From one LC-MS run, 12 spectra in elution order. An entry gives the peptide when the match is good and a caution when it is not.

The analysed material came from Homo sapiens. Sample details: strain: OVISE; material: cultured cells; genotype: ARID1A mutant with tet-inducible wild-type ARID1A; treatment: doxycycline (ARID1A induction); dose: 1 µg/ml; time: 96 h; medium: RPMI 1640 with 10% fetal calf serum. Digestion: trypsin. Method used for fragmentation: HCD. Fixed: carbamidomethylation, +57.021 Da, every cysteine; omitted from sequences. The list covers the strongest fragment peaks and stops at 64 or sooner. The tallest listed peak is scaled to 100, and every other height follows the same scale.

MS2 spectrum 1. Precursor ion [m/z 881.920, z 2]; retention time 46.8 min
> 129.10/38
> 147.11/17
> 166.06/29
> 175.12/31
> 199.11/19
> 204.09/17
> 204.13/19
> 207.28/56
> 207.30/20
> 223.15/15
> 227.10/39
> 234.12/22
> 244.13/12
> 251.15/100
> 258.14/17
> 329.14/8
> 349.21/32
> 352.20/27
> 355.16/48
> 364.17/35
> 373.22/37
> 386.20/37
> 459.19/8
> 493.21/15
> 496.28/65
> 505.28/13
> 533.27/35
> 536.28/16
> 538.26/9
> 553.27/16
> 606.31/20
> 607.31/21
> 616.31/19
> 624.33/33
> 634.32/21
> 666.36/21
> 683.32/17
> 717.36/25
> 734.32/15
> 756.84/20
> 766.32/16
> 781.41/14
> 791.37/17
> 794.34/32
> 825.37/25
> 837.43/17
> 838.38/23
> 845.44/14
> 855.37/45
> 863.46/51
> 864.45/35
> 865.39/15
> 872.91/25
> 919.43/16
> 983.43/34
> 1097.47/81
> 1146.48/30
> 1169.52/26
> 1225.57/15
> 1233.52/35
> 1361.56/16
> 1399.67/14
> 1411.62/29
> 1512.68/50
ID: IHTGEKPYACLECGK
Probability correct: 0.99
Theoretical neutral mass: 1761.8178 Da; Cleavages seen: 10 of 14; Order not shown by the fragments: G4-E5, P7-A9, C10-L11
Labelled peaks:
129.10  y1-18
147.11  y1
204.13  y2
223.15  a2
251.15  b2
352.20  b3
364.17  y3
493.21  y4
538.26  b5
666.36  b6
734.32  int(PYACLE)
756.84  y13^2
766.32  y6
825.37  y14^2
872.91  parent-18^2
1097.47  y9
1225.57  y10
1399.67  b12
1411.62  y12
1512.68  y13

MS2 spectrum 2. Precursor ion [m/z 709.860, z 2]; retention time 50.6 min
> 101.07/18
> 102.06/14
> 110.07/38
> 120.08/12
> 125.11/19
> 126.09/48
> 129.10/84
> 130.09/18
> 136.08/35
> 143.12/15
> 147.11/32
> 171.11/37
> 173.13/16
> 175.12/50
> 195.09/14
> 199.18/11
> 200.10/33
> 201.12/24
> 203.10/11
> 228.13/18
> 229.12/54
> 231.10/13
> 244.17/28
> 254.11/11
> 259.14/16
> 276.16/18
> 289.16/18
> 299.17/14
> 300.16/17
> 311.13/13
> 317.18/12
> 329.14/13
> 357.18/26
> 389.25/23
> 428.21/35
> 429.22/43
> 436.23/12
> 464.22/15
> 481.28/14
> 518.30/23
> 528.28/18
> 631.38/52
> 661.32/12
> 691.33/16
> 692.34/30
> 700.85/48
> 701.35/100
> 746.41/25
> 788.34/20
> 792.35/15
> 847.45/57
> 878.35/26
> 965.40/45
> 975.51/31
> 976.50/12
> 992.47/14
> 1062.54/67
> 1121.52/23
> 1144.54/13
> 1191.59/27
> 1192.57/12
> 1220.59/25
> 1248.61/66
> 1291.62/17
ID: [+42.0106]-KGESQTDIEITR
Probability correct: 0.99
Theoretical neutral mass: 1417.7049 Da; Cleavages seen: 11 of 11; Order not shown by the fragments: none
Labelled peaks:
101.07  imm Q
102.06  imm E
143.12  a1
171.11  b1
175.12  y1
201.12  int(DI-28)
228.13  b2
229.12  int(DI)
259.14  y2-17
276.16  y2
357.18  b3
389.25  y3
518.30  y4
631.38  y5
700.85  parent-18^2
701.35  parent-17^2
746.41  y6
788.34  b7
847.45  y7
975.51  y8
1062.54  y9
1191.59  y10
1248.61  y11

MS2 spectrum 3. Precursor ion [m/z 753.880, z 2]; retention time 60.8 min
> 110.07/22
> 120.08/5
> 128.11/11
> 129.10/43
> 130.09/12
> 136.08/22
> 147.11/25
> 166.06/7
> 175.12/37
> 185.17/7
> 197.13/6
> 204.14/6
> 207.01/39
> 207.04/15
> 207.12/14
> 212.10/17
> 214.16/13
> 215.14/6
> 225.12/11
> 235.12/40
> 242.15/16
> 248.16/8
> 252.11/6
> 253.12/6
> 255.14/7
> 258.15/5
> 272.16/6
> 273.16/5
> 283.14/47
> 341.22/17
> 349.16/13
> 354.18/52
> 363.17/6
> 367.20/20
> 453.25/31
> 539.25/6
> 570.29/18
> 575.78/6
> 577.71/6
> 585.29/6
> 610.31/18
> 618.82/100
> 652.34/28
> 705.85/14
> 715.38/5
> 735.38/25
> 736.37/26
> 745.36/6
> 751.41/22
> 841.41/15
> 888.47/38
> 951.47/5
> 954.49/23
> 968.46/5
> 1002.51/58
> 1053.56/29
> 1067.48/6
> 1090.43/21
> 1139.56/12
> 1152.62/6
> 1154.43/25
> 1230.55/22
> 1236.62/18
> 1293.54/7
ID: [+42.0106]-LDPHNHVLYSNR
Probability correct: 0.99
Theoretical neutral mass: 1505.7375 Da; Cleavages seen: 8 of 11; Order not shown by the fragments: L1-D2, Y9-N11
Labelled peaks:
110.07  imm H
128.11  a1
136.08  imm Y
175.12  y1
253.12  b2-18
349.16  int(PHN)
367.20  y6-18^2
539.25  y4
570.29  y9^2
610.31  y10-17^2
618.82  y10^2
652.34  y5
745.36  parent-17^2
751.41  y6
888.47  y7
951.47  b8-17
1002.51  y8
1139.56  y9
1236.62  y10

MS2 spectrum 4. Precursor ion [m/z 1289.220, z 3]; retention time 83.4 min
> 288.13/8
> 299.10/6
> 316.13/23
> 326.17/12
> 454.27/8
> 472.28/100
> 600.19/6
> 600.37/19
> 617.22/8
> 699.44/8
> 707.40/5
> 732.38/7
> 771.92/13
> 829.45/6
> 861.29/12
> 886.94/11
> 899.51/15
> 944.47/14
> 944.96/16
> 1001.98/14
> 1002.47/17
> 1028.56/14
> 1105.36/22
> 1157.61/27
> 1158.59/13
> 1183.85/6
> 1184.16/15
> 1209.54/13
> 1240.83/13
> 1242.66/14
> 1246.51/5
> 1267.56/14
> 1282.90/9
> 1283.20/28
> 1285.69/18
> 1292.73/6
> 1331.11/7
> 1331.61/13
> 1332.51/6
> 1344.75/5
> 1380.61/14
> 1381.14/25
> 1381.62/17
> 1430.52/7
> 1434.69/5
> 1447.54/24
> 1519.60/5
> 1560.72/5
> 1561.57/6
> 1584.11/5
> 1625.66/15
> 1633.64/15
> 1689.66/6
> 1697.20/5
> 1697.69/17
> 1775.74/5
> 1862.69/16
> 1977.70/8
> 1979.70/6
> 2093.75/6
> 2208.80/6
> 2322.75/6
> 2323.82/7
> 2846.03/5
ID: WEGEDEDEDVKDN[+0.9840]WDDDDDEKKEEAEVKPEVK
Probability correct: 0.85
Could also be: WEGEDEDEDVKDNWDDDDDEKKEEAEVKPEVK as its M+1 isotope, 0.15
Deamidation and a 13C precursor both add about 1 Da.
Theoretical neutral mass: 3864.6134 Da; Cleavages seen: 22 of 31; Order not shown by the fragments: W1-E2, G3-D5, E8-D9, N13-D15, P29-K32
Labelled peaks under the best match:
288.13  a2
316.13  b2
326.17  int(PEV)
454.27  y4-18
472.28  y4
600.37  y5
617.22  b5
699.44  y6
707.40  y12^2
771.92  y13^2
829.45  y14^2
861.29  b7
886.94  y15^2
899.51  y8
944.47  y16^2
1001.98  y17^2
1028.56  y9
1105.36  b9
1157.61  y10
1267.56  y21^2
1283.20  parent-18^3
1285.69  y11
1331.61  y22^2
1332.51  b11
1381.14  y23^2
1430.52  b12-17
1447.54  b12
1519.60  b25^2
1560.72  y26^2
1584.11  b26^2
1633.64  b27^2
1697.69  b28^2
1775.74  y30^2
2093.75  b17
2208.80  b18
2323.82  b19

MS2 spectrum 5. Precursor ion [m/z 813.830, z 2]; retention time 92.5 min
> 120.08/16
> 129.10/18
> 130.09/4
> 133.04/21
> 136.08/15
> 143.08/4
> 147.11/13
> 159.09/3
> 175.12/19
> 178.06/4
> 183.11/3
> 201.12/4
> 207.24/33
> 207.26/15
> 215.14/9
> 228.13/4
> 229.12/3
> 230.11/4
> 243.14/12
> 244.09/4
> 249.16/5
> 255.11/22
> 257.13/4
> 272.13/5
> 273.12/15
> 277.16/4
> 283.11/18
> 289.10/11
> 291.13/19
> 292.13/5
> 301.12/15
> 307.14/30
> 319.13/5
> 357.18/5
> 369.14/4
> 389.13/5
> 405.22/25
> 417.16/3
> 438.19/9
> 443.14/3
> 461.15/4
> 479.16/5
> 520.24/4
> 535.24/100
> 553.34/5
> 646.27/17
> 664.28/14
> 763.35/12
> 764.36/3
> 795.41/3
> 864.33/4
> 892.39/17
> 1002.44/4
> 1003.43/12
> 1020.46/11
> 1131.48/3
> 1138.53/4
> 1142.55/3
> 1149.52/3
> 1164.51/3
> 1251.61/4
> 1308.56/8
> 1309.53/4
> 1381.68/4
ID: [+42.0106]-EFCQQEVEPMCK
Probability correct: 0.99
Theoretical neutral mass: 1625.6524 Da; Cleavages seen: 10 of 11; Order not shown by the fragments: E1-F2
Labelled peaks:
120.08  imm F
129.10  y1-18
130.09  y1-17
133.04  imm C(cam)
147.11  y1
201.12  int(EV-28)
229.12  int(EV)
257.13  int(QQ)
289.10  int(CQ)
291.13  a2
301.12  b2-18
307.14  y2
319.13  b2
357.18  int(QEV)
389.13  int(PMC)
417.16  int(CQQ)
438.19  y3
461.15  b3-18
479.16  b3
535.24  y4
646.27  y5-18
664.28  y5
763.35  y6
864.33  b6
892.39  y7
1002.44  y8-18
1003.43  y8-17
1020.46  y8
1131.48  y9-17
1308.56  y10

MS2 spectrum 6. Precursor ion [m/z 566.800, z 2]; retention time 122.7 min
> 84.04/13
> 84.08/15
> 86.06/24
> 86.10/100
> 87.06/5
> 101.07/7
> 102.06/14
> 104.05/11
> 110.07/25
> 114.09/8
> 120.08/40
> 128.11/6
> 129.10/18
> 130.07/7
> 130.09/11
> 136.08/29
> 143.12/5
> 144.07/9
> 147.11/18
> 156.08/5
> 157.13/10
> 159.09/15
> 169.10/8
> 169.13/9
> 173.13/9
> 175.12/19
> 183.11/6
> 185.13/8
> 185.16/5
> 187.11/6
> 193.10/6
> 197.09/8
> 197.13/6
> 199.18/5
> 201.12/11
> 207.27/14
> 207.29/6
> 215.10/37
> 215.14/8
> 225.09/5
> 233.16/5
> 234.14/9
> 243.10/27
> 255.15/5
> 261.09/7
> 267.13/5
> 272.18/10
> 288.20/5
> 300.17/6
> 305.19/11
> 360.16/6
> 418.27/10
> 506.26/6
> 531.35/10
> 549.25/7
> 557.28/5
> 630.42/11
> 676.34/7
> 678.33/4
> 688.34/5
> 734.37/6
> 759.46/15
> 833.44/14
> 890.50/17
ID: [+42.0106]-AEMEVLLASK
Probability correct: 0.99
Theoretical neutral mass: 1131.5846 Da; Cleavages seen: 8 of 9; Order not shown by the fragments: A1-E2
Labelled peaks:
84.04  imm E-18
84.08  imm K-17
86.06  a1
86.10  imm L/I
102.06  imm E
104.05  imm M
129.10  y1-18
130.09  y1-17
147.11  y1
157.13  int(LA-28)
185.13  int(LA)
215.10  a2
225.09  b2-18
234.14  y2
243.10  b2
261.09  int(EM)
305.19  y3
360.16  int(MEV)
418.27  y4
531.35  y5
630.42  y6
759.46  y7
890.50  y8

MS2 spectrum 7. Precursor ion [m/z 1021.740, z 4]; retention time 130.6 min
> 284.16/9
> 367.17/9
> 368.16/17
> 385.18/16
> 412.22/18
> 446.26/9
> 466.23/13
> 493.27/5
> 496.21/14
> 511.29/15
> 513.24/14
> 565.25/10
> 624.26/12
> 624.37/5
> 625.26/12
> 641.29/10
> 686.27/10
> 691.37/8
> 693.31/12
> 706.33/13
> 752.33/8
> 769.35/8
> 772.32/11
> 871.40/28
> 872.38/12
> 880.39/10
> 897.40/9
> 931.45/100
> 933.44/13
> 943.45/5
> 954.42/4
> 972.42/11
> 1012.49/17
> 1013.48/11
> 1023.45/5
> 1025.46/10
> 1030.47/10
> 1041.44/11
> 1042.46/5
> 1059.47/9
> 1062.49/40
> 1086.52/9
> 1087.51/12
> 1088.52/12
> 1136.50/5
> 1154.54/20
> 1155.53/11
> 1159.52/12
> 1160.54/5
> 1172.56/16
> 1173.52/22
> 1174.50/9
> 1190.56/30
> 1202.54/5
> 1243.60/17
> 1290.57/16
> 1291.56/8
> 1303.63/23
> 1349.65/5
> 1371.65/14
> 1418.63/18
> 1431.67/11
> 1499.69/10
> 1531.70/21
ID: TQHEEFVTSLAQQQQQQQQQQQQLQMPQMEAEVK as its M+1 isotope
Probability correct: 0.75
Could also be: other, 0.25
Labelled peaks:
367.17  b3
385.18  int(QQQ)
446.26  y4
466.23  y8^2
496.21  b4
513.24  int(QQQQ)
625.26  b5
706.33  y6
772.32  b6
871.40  b7
931.45  y8
933.44  b16-18^2
954.42  b8-18
972.42  b8
1042.46  b9-17
1059.47  b9
1062.49  y9
1154.54  b10-18
1155.53  b10-17
1172.56  b10
1173.52  y10-17
1190.56  y10
1243.60  b11
1303.63  y11
1371.65  b12
1431.67  y12
1499.69  b13

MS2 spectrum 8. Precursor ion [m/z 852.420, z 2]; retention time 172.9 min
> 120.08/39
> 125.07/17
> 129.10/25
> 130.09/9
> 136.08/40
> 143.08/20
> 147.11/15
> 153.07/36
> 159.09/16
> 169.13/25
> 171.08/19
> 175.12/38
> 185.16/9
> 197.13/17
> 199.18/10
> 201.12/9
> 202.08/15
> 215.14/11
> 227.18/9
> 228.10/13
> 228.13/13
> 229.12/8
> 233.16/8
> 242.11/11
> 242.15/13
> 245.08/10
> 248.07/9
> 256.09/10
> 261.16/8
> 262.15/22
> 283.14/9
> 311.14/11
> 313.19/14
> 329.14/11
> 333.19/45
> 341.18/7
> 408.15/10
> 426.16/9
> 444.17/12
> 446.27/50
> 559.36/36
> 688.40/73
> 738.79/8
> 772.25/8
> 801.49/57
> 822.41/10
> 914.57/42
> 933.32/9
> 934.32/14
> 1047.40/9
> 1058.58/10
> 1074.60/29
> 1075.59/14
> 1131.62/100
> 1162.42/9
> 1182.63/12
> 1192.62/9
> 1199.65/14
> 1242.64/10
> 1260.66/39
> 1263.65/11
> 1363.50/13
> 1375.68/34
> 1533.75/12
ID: [+42.0106]-GAGTDEGCLIEILASR
Probability correct: 0.99
Theoretical neutral mass: 1702.8196 Da; Cleavages seen: 14 of 15; Order not shown by the fragments: G1-A2
Labelled peaks:
143.08  a2
153.07  b2-18
171.08  b2
175.12  y1
199.18  int(LI-28)
227.18  int(LI)
228.10  b3
245.08  int(DE)
262.15  y2
311.14  b4-18
329.14  b4
333.19  y3
426.16  b5-18
444.17  b5
446.27  y4
559.36  y5
688.40  y6
772.25  b8-18
801.49  y7
914.57  y8
1074.60  y9
1131.62  y10
1260.66  y11
1375.68  y12
1533.75  y14

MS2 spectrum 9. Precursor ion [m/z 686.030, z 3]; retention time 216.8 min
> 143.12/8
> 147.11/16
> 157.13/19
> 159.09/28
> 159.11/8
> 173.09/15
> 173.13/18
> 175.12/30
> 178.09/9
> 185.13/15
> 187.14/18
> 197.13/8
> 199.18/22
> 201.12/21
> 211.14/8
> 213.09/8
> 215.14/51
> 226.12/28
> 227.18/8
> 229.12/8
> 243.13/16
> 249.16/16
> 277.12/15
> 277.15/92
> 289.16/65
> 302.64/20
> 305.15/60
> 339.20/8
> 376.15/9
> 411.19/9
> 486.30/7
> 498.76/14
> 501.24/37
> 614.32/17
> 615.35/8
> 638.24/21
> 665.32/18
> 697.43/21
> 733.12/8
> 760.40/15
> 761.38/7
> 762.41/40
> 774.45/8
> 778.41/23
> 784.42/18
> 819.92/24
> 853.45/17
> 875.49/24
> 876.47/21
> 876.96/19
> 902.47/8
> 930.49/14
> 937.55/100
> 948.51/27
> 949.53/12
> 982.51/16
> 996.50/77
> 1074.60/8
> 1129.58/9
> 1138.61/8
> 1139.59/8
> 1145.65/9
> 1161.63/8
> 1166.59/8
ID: [+42.0106]-VYIGSFWSHPLLIPDNR
Probability correct: 0.99
Theoretical neutral mass: 2055.0578 Da; Cleavages seen: 10 of 16; Order not shown by the fragments: V1-Y2, G4-W7, P10-L11, P14-D15
Labelled peaks:
159.09  imm W
175.12  y1
277.15  a2
289.16  y2
305.15  b2
501.24  y4
614.32  y5
665.32  b11^2
778.41  b13^2
819.92  y14^2
876.47  y15^2
937.55  y8
1074.60  y9
1161.63  y10

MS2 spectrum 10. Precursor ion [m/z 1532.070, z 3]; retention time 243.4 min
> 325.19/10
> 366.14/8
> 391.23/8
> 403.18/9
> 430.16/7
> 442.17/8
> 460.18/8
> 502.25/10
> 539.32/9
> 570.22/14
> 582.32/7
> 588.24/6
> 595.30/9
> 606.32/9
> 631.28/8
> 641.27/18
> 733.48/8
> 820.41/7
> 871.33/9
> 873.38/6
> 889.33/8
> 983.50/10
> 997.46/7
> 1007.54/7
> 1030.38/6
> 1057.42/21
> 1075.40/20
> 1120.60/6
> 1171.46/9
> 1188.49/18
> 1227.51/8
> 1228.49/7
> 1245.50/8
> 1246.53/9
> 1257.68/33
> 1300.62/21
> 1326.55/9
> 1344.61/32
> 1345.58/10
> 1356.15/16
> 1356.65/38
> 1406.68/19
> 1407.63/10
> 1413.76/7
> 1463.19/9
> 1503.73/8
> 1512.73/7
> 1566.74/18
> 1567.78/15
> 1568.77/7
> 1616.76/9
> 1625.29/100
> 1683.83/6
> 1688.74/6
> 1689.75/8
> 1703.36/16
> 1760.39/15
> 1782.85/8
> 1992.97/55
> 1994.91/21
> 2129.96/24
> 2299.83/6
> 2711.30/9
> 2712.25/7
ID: EAMQQADDWLGVPQVITPEEIIHPDVDEHSVMTYLSQFPK as its M+1 isotope
Probability correct: 0.90
Theoretical neutral mass: 4592.1880 Da; Cleavages seen: 17 of 39; Order not shown by the fragments: E1-Q4, A6-D8, P13-Q14, P18-I22, P24-D27, E28-M32, T33-L35, S36-Q37, F38-K40
Labelled peaks:
325.19  int(VPQ)
391.23  y3
430.16  int(QADD)
442.17  b4-18
460.18  b4
570.22  b5-18
588.24  b5
606.32  y5
641.27  b6-18
871.33  b8-18
889.33  b8
983.50  y8
1057.42  b9-18
1075.40  b9
1171.46  b10-17
1188.49  b10
1227.51  b11-18
1228.49  b11-17
1245.50  b11
1326.55  b12-18
1344.61  b12
1356.15  y23^2
1356.65  y23^2 13C
1406.68  y24^2
1463.19  y25^2
1503.73  y26-18^2
1512.73  y26^2
1566.74  y13
1567.78  y27-18^2
1616.76  y28-17^2
1625.29  y28^2
1703.36  y30^2
1992.97  y17
2129.96  y18
2711.30  y23

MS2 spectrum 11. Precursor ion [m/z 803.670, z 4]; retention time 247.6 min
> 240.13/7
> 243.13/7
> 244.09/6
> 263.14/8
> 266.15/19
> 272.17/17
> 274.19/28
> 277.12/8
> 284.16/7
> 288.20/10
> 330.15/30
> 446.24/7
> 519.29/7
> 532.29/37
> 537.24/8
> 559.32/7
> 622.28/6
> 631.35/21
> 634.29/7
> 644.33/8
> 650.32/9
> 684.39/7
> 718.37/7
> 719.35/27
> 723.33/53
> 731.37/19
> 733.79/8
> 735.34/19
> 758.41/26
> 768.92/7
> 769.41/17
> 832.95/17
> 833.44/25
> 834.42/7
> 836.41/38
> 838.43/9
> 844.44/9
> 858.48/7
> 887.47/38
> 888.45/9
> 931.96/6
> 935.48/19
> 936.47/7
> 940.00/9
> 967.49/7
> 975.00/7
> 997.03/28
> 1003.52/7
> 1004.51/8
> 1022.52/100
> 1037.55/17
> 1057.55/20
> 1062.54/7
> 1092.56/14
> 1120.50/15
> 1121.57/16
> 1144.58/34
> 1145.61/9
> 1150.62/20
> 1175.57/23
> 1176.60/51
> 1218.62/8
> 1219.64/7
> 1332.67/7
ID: KEELIAILDHFNIQVDNPVSVLTQEMSK as its M+1 isotope
Probability correct: 0.75
Could also be: KEELIAILDHFN[+0.9840]IQVDNPVSVLTQEMSK, 0.05; other, 0.20
Labelled peaks under the best match:
240.13  b2-18
266.15  int(PVS-18)
284.16  int(PVS)
622.28  y5
684.39  b6
723.33  y6
768.92  b13^2
832.95  b14^2
836.41  y7
935.48  y8
940.00  b16^2
997.03  b17^2
1004.51  y9-18
1022.52  y9
1121.57  y10
1145.61  b10-17
1218.62  y11
1332.67  y12

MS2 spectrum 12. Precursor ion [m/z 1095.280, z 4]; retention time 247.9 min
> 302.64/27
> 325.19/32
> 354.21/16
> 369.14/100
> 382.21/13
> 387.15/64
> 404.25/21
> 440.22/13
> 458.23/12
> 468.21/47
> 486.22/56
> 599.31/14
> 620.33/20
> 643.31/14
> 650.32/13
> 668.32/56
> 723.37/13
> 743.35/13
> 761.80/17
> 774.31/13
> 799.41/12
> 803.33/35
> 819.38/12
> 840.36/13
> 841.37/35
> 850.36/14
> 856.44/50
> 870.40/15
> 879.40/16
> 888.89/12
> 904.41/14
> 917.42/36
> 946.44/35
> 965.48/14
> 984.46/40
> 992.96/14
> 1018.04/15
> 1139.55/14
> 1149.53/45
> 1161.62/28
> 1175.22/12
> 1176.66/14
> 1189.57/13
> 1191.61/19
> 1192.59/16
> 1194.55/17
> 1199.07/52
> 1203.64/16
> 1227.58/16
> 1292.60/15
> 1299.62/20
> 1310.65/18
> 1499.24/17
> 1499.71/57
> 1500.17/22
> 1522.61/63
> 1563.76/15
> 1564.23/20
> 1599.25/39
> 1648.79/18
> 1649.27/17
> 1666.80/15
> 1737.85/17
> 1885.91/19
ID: EEQVISLGPQVAEGEN[+0.9840]VFGVCHIFASFNDTFVHVTDLSGK
Probability correct: 0.70
Could also be: EEQVISLGPQVAEGENVFGVCHIFASFNDTFVHVTDLSGK as its M+1 isotope, 0.10; EEQVISLGPQ[+0.9840]VAEGENVFGVCHIFASFNDTFVHVTDLSGK, 0.10
Labelled peaks under the best match:
325.19  int(PQV)
369.14  b3-18
382.21  int(GPQV)
387.15  b3
404.25  y4
468.21  b4-18
486.22  b4
599.31  b5
620.33  y6
668.32  b6-18
799.41  b7
856.44  b8
1139.55  y20-17^2
1203.64  y11
1299.62  y23^2
1499.71  y27^2
1564.23  y28^2
1648.79  y15-18
1649.27  y30^2
1666.80  y15
1737.85  y16